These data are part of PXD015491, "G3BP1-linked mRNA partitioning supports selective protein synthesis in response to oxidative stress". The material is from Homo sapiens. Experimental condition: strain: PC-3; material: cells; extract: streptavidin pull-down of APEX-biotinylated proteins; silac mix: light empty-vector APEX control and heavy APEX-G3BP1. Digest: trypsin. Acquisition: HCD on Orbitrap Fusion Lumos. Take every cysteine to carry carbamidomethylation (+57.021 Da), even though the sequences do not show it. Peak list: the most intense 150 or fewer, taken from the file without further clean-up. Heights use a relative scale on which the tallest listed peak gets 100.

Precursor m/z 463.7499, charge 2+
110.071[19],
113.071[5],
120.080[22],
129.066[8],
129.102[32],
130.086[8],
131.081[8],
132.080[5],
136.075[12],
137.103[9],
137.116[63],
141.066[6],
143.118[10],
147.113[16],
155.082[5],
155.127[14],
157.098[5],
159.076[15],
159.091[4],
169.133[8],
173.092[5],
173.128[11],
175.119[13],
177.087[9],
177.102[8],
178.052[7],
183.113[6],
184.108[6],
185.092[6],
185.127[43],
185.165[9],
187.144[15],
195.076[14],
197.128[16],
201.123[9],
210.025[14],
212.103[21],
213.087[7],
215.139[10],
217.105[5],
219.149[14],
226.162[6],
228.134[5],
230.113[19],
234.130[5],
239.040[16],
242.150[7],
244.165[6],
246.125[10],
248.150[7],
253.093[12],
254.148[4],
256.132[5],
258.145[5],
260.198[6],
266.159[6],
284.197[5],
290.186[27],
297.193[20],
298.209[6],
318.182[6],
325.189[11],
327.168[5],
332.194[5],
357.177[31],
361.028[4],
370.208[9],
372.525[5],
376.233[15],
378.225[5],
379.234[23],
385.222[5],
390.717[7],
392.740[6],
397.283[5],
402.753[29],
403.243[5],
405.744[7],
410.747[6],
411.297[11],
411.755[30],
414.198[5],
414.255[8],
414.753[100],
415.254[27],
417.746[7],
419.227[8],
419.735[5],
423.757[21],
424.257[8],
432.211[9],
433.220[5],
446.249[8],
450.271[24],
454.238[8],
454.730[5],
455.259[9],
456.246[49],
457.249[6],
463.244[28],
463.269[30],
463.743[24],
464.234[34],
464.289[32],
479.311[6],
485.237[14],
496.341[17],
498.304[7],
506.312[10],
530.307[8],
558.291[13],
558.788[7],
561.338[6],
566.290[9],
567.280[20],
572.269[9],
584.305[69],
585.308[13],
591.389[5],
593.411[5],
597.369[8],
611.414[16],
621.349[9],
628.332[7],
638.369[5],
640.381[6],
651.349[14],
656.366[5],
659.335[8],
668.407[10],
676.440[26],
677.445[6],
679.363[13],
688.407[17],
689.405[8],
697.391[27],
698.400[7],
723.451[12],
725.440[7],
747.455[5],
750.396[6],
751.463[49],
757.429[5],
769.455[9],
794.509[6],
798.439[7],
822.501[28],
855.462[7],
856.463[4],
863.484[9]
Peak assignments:
m/z 129.07: b2
m/z 185.13: y1
m/z 212.10: b3-H2O
m/z 230.11: b3
m/z 325.19: b4-H2O
m/z 357.18: y3
m/z 390.72: y7-H2O²⁺
m/z 419.23: y8-H2O²⁺
m/z 454.24: b5-NH3
m/z 456.25: y4
m/z 457.25: y4+i
m/z 566.29: y5-H2O
m/z 567.28: y5-NH3
m/z 584.31: y5
m/z 585.31: y5+i
m/z 697.39: y6
m/z 698.40: y6+i
m/z 798.44: y7
m/z 855.46: y8
m/z 856.46: y8+i
Peptide candidates:
  AGTLQVGDR(+10) 0.99
PTMs: a heavy SILAC label on R9
Calculated monoisotopic mass: 925.4857 Da
Mass error: -0.4 ppm
Matched intensity: 19%
Measured neutral mass: 925.485 Da
Residues the ladder does not order: G7-D8